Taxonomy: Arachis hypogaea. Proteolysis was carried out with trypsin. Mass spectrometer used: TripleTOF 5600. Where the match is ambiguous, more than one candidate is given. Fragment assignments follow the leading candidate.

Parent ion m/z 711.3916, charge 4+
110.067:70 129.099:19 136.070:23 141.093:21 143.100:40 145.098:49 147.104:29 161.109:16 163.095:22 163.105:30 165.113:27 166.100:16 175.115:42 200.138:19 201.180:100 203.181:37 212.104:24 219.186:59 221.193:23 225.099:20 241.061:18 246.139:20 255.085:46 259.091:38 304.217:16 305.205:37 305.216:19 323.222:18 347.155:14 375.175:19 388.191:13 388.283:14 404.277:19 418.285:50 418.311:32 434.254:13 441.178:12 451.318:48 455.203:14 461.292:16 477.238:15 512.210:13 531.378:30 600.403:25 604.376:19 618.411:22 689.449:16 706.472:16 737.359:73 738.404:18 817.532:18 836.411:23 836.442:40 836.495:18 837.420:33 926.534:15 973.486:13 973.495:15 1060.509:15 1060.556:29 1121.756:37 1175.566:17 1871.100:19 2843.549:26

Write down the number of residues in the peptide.
Peptide length = 20 residues.

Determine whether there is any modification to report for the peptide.
Yes. Mods: an iTRAQ 8-plex tag on the N-terminus and an iTRAQ 8-plex tag on K5.

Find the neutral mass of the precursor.
2841.537 Da, from (m/z − 1.00728) × 4.

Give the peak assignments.
737.359,y6
175.115,y1
1121.756,b5
531.378,b2
600.403,b3-H2O
836.411,y7
618.411,b3
1175.566,y10
689.449,b4
1060.509,y9
926.534,b12-H2O^2+
973.486,y8

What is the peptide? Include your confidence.
[+304.2054]-LLSAK[+304.2054]PNYATDSHVNFATER, confident

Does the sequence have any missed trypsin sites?
Count: 0.

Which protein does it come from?
Beta-glucosidase (Ahy_B10g105922, A0A444X9J0), residues 805 to 824 (shared; other genes: 1).